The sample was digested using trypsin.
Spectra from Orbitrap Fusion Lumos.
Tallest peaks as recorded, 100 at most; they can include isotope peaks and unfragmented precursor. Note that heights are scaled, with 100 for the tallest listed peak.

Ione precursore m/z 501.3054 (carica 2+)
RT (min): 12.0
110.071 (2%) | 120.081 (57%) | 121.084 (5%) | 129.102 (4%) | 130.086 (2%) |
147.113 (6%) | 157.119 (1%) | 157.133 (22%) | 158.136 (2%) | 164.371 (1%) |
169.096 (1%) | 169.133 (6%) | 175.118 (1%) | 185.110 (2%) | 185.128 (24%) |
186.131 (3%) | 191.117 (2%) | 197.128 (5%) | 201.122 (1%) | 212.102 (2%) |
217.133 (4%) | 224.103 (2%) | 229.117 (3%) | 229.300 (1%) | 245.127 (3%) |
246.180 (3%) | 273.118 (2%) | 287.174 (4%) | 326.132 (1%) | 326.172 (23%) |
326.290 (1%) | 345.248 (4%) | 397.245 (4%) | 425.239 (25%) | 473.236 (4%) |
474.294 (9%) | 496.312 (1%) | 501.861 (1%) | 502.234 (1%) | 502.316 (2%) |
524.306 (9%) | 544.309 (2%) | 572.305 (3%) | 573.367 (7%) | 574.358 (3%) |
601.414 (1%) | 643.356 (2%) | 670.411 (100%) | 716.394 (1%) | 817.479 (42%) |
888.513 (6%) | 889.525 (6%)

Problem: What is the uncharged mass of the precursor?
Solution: The expression (m/z − 1.00728) × 2 evaluates to 1000.596 Da.

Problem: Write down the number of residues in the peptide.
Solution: It has 9 residues.

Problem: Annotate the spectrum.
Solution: y1 +K (147.113); y2 +V (246.180); y3 +V (345.248); y4 +E (474.294); y6 +PV (670.411); y7 +F (817.479); y8 +A (888.513); b2 +LA (185.128); y1-H2O (129.102); y1-NH3 (130.086); a2 (157.133); int(PV-CO) (169.133); int(PV) (197.128); int(VE-CO) (201.122); int(FP-CO) (217.133); int(VE) (229.117); int(FP) (245.127); int(PVE) (326.172); int(PVEV) (425.239); int(FPVE) (473.236); int(PVEVV) (524.306); F immonium (120.081); F immonium+i (121.084); a2+i (158.136); b2+i (186.131)

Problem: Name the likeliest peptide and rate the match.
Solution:
1. LAFPVEVVK [confident, 99%]

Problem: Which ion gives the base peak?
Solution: Ion y6 is the peak at m/z 670.411: the last 6 residues (PVEVVK), charge 1+.

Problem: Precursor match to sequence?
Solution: That is an error of +0.5 ppm, since the calculated m/z is 501.3051.